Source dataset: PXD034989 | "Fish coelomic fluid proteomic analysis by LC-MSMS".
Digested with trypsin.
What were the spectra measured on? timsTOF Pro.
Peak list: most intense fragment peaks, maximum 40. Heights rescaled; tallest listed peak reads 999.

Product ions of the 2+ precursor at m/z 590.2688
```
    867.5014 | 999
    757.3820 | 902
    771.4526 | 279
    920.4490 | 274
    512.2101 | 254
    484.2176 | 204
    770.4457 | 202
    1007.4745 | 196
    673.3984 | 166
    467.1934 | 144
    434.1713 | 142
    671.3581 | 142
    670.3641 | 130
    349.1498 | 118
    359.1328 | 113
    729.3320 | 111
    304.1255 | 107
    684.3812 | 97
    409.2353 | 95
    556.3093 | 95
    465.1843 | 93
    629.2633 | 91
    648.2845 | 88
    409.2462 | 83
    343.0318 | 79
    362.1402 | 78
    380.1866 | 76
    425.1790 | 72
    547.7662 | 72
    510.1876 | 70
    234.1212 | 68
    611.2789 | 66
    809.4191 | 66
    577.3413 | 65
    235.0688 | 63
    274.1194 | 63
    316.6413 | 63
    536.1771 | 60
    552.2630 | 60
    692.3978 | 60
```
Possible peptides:
#1 DGSYSNFYVK: 0.99
Modifications: none
Calculated mass: 1178.5244 Da
Mass error: -1.1 ppm
Cleavages seen: 6 of 9
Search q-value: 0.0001
Residues whose order the peaks leave open: D1-G2, Y8-K10
Fragment assignments:
349.1498,internal SNF
409.2462,y3
425.1790,internal NFY
510.1876,b5
512.2101,internal YSNF
556.3093,y4
670.3641,y5
757.3820,y6
920.4490,y7
1007.4745,y8